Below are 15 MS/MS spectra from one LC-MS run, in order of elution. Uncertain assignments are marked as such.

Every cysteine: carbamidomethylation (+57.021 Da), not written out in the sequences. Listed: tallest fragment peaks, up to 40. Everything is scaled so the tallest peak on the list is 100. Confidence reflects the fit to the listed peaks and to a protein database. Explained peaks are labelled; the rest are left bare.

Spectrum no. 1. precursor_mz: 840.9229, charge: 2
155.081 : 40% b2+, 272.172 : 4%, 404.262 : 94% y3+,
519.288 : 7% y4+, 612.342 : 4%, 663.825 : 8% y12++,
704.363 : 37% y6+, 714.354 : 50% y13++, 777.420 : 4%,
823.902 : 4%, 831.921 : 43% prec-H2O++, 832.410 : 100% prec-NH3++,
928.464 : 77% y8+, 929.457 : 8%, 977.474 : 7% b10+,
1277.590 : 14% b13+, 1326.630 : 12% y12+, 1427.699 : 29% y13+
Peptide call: GPVTGNNISHANN(deam)KTR (strong, 90%)

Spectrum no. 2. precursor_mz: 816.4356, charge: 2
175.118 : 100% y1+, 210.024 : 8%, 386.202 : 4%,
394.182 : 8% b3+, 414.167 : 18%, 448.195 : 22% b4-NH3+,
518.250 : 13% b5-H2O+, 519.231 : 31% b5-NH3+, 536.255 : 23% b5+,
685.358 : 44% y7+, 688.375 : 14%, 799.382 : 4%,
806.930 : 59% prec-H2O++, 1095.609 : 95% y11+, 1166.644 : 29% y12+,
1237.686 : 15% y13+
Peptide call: QQHAAPTIVPPSAASR picked at isotope +1 (strong, 90%)

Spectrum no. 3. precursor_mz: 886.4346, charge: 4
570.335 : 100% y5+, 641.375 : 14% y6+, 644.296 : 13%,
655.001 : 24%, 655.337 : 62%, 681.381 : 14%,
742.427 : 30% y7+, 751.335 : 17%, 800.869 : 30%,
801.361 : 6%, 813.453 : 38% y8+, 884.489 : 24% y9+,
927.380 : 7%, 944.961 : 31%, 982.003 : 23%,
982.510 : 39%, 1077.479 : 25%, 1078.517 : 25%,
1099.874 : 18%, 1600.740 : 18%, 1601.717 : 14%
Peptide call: M(ox)QTDTTRENPQAKVPQAADSNQDLAATAPGQLR picked at isotope +3 (weak, 50%) / M(ox)QTDTTRENPQAQVPQAADSNQDLAATAPGQLR picked at isotope +3 (very weak, 5%) / something unlisted (weak, 45%)

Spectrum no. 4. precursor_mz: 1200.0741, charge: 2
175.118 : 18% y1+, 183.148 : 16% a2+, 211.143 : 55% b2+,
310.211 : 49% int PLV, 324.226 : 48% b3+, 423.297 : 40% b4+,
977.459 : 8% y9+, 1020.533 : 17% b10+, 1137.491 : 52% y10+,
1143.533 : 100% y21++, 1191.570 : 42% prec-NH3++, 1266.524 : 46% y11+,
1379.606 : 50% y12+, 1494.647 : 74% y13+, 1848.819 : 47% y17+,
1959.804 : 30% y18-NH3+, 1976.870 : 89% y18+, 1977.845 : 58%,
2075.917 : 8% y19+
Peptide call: IPLVQN(-nh3)GTVDLECGSTTNNVER (moderate, 70%) / something unlisted (very weak, 30%)

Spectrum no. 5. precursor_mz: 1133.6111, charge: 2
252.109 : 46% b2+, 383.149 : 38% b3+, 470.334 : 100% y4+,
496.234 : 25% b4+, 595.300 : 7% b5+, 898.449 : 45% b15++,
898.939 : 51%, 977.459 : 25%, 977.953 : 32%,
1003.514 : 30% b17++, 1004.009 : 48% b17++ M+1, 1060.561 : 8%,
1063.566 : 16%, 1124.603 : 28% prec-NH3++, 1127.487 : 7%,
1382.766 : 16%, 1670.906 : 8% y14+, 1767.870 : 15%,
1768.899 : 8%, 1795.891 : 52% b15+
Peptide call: NHMLVGGIRPHFYCLPILK picked at isotope +1 (strong, 90%)

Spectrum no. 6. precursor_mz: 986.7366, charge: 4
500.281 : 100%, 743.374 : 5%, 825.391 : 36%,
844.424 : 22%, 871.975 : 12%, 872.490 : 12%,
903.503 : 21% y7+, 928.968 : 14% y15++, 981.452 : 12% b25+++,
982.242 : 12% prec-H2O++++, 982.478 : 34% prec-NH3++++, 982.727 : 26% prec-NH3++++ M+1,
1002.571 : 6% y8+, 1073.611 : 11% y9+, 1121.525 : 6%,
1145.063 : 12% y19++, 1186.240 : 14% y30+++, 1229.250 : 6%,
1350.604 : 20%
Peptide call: MKQTQYVAREPDAHGFIDYPQQ(deam)EHAVWNTLITR (very weak, 25%) / MKQTQYVAREPDAHGFIDYPQ(deam)QEHAVWNTLITR (very weak, 25%) / MKQTQYVAREPDAHGFIDYPQQEHAVWNTLITR picked at isotope +1 (very weak, 5%) / something unlisted (weak, 45%)

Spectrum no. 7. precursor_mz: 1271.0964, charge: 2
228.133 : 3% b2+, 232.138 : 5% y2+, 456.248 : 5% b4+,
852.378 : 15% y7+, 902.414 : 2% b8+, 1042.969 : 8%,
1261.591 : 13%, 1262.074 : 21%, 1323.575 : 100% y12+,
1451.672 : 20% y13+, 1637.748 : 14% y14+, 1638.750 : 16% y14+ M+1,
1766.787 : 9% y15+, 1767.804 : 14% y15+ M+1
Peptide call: NLLDMSVEWKPTSADNETFEGR picked at isotope +2 (strong, 90%)

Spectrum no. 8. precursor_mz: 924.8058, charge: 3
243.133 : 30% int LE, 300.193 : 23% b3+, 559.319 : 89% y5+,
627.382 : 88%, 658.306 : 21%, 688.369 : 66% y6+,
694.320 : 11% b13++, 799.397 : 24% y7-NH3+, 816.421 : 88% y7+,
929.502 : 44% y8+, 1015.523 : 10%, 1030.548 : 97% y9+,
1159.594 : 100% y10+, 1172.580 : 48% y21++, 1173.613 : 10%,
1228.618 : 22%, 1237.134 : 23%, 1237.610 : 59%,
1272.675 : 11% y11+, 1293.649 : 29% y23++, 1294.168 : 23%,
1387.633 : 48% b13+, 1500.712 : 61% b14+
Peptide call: SVLEAEN(deam)SAEREALLETLQEGQQVK (strong, 85%) / something unlisted (very weak, 15%)

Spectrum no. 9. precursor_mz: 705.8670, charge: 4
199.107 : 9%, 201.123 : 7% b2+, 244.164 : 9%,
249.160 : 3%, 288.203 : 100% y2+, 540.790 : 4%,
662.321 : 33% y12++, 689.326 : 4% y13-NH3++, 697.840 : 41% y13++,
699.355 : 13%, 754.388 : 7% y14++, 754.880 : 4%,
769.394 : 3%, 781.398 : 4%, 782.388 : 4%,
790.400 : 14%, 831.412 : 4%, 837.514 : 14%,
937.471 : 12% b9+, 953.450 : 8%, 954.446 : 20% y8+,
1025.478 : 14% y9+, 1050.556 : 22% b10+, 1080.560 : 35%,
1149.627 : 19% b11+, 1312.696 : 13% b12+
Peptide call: LSNTVIHN(deam)GIVYLAGQLANNHDADIR picked at isotope +1 (moderate, 75%) / LSN(deam)TVIHNGIVYLAGQLANNHDADIR picked at isotope +1 (very weak, 15%)

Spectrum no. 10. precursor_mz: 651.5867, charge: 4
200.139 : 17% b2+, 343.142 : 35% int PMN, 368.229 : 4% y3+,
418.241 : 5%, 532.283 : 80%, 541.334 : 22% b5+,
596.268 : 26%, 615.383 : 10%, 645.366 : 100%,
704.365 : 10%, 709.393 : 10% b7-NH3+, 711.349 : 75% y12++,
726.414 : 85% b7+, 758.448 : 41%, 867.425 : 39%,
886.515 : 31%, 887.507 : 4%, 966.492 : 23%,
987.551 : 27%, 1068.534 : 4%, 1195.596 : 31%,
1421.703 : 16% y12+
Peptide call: KAELVGQPMNLPSGFWDNHLHLV picked at isotope +1 (strong, 90%)

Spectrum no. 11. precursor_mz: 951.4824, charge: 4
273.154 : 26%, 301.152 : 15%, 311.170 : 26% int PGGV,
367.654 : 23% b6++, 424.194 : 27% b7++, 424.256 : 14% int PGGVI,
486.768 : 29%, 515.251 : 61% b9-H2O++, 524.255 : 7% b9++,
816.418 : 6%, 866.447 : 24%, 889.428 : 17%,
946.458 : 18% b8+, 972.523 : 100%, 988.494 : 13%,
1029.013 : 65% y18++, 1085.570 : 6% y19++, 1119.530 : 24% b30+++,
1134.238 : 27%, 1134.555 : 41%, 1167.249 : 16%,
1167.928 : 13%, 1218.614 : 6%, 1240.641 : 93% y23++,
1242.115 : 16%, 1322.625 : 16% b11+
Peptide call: HDMHVNIVTFQPGGVIPFAETHVMEHGLYVLEGK picked at isotope +1 (weak, 60%) / something unlisted (weak, 40%)

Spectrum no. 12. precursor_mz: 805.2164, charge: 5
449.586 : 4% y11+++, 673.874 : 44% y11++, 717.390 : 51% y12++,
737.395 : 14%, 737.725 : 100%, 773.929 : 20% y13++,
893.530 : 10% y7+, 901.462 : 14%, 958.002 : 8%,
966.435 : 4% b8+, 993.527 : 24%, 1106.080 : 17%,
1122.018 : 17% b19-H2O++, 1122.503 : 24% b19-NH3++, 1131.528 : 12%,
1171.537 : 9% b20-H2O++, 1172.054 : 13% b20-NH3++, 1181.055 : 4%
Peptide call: ESSYLTREELFDNDHIPVDVLISPEQVVTNYIKR picked at isotope +3 (weak, 55%) / something unlisted (weak, 45%)

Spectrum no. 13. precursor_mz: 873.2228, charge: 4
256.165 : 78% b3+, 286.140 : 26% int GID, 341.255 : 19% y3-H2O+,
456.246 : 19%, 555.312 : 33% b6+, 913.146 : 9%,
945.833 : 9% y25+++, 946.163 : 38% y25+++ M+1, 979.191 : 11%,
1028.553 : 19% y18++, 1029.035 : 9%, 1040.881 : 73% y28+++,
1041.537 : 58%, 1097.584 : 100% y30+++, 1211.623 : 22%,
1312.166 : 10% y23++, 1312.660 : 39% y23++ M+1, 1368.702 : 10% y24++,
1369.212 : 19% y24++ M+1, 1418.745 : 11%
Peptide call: VVGIDAVVLSTQHNPEVSQKDLQEAVMELIVK picked at isotope +1 (weak, 55%) / VVGIDAVVLSTQHN(deam)PEVSQKDLQEAVMELIVK (very weak, 15%) / VVGIDAVVLSTQHNPEVSLKDLQEAVM(ox)ELIVK (very weak, 10%) / something unlisted (very weak, 20%)

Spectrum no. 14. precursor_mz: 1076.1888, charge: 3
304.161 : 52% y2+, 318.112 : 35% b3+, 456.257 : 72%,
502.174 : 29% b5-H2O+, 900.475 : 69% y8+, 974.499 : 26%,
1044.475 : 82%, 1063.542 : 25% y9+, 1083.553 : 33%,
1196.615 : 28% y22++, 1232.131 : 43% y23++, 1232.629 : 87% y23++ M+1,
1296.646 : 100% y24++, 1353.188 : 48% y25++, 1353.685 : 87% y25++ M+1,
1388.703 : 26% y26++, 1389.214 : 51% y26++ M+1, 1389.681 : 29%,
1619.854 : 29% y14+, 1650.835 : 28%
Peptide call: EGMMAIEADIEDAAASPIFAKYPTVLADER picked at isotope +2 (strong, 90%)

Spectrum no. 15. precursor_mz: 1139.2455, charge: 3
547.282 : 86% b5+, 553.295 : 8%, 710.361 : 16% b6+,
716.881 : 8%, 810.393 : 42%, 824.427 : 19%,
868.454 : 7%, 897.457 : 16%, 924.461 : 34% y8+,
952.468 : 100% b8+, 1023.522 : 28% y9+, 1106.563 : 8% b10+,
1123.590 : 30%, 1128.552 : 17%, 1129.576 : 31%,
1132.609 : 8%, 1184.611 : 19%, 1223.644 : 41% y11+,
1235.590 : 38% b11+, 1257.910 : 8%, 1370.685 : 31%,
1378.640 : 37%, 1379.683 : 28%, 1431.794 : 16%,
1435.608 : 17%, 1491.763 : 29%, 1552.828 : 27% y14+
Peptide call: YGVQVYLEPGEAAITNSASLEVTVLDTLYN(deam)GK (very weak, 25%) / something unlisted (moderate, 75%)

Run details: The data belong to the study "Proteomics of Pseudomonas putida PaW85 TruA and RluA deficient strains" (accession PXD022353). The sample material stems from Pseudomonas putida KT2440. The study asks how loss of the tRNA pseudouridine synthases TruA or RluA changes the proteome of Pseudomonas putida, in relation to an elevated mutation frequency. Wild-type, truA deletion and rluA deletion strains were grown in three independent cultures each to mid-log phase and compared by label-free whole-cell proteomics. Recorded for this sample: strain: PaW85 (KT2440 isogenic); material: whole cells; genotype: wild type; medium: M9 glucose + casamino acids; time: mid-log phase. Protease used: trypsin. Acquisition instrument: LTQ Orbitrap XL.